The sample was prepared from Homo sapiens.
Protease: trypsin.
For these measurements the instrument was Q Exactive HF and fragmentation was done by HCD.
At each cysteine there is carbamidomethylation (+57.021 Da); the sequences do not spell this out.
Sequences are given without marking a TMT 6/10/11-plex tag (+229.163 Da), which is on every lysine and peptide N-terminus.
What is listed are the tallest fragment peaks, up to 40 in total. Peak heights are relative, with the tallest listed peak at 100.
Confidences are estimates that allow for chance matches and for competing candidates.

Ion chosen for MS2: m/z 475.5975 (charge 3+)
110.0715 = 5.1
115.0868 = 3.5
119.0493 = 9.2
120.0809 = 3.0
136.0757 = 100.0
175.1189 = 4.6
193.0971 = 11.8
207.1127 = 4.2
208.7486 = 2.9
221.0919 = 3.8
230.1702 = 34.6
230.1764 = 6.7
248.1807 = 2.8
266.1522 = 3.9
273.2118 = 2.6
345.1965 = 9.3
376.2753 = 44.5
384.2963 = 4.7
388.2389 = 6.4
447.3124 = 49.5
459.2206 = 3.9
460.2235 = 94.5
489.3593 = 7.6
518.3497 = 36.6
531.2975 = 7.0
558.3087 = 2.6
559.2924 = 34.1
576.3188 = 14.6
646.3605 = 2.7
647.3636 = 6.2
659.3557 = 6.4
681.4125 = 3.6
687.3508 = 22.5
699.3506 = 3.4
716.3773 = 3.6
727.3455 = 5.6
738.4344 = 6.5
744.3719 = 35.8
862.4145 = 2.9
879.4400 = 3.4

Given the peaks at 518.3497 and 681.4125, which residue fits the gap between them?
A difference of 163.0628 is observed; it matches tyrosine (Y), residue mass 163.0633.

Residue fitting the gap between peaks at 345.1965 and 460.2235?
The spacing of 115.0270 matches aspartate (D), whose residue mass is 115.0269.

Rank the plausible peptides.
DDVQGYAAK
P(correct): 99%
Could also be: none

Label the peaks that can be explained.
136.0757 → imm Y
193.0971 → internal-GY-CO
221.0919 → internal-GY
230.1702 → whole tag
345.1965 → b1
376.2753 → y1
447.3124 → y2
460.2235 → b2
518.3497 → y3
531.2975 → a3
559.2924 → b3
659.3557 → a4
681.4125 → y4
687.3508 → b4
716.3773 → a5
727.3455 → b5-NH3
738.4344 → y5
744.3719 → b5